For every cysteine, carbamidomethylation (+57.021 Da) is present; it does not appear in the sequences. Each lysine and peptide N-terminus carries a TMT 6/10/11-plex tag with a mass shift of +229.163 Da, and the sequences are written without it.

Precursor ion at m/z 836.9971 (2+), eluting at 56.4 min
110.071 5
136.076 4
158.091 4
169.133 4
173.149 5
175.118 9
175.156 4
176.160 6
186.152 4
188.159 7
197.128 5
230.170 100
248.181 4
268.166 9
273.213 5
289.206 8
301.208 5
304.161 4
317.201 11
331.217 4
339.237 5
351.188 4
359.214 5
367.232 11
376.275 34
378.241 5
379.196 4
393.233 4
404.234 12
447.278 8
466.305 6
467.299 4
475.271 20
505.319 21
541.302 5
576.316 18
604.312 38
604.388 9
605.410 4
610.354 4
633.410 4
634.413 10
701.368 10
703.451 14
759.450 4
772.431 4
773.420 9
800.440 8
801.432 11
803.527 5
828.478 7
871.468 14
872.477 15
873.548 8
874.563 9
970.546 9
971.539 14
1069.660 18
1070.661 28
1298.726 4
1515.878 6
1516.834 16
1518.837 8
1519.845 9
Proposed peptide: SSAEPVAVVVEK (prob. 99%)
PTMs: only the fixed ones
Error: -1.0 ppm
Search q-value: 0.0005
Taxon: Mus musculus
Order not shown by the fragments: none
Fragment matches: intact tag = 230.170 | internal-PVA = 268.166 | a1 = 289.206 | b1 = 317.201 | internal-PVAV = 367.232 | y1 = 376.275 | b2 = 404.234 | a3 = 447.278 | internal-PVAVV = 466.305 | b3 = 475.271 | y2 = 505.319 | a4 = 576.316 | b4 = 604.312 | y3 = 604.388 | b5 = 701.368 | y4 = 703.451 | b6 = 800.440 | parent-NH3++ = 828.478 | b7 = 871.468 | y6 = 873.548 | b8 = 970.546

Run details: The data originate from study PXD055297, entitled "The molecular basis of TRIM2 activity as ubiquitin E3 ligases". The study's record names Homo sapiens and Mus musculus. Sample conditions: method: TMT isobaric labelling, high pH reversed-phase fractionation, nanoLC-MS/MS DDA; fraction: fraction 10. The proteins underwent trypsin digestion. Fragmented using HCD.